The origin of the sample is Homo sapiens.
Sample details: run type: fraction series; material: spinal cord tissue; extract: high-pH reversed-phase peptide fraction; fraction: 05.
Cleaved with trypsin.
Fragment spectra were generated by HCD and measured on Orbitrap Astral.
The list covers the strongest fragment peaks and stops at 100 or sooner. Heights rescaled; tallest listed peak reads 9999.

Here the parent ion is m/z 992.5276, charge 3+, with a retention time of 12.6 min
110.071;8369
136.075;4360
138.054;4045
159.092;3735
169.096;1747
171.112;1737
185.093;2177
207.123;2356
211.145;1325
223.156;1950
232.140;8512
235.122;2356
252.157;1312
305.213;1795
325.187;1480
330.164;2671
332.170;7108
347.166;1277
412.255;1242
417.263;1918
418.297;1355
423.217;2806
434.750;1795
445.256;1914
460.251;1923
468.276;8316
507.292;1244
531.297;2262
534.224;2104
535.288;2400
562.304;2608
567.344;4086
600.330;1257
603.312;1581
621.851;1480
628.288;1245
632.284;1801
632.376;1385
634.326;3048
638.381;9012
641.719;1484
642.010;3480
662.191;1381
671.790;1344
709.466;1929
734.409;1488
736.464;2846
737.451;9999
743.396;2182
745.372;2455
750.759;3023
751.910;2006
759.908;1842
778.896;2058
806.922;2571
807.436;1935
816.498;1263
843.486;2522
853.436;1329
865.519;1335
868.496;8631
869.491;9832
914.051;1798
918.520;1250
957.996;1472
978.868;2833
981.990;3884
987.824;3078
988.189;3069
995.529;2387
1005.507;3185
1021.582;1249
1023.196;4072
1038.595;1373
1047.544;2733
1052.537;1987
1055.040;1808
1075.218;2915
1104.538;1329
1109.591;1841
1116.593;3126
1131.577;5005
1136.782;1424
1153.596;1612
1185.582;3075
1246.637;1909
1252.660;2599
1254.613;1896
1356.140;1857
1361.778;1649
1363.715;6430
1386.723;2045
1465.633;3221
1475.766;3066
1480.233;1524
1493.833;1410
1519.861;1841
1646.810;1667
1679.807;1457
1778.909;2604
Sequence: (tmtpro)-YVAVMPPHIGDQPLTGAYTVTLDGR
Estimated confidence: 0.99
Next best: none
PTMs: a TMTpro tag on the N-terminus
Formula: C128[13C]7H212N32[15N]2O39S
Precursor mass error: +2.1 ppm
Matched intensity: 36%
Backbone bonds with an ion: 12 of 24
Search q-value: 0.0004
From protein: Flavin reductase (NADPH) (BLVRB, P30043)
Taxon: Homo sapiens
Neutral mass: 2974.561 Da
Residues whose order the peaks leave open: P6-H8, I9-Q12, P13-L14, G16-T21, G24-R25
Identified fragments: [(737.451, "b4"), (638.381, "b3"), (868.496, "b5"), (232.140, "y2"), (110.071, "immonium H"), (468.276, "b1"), (332.170, "int(PPH)"), (1363.715, "y13"), (136.075, "immonium Y"), (567.344, "b2"), (330.164, "int(TLD)"), (806.922, "b12^2+"), (743.396, "y7-H2O"), (1052.537, "y10"), (460.251, "y4"), (445.256, "int(PPHI)"), (305.213, "whole tag"), (1646.810, "y16-NH3"), (1153.596, "y11"), (603.312, "int(PLTGAY)"), (347.166, "y3"), (600.330, "b8^2+")]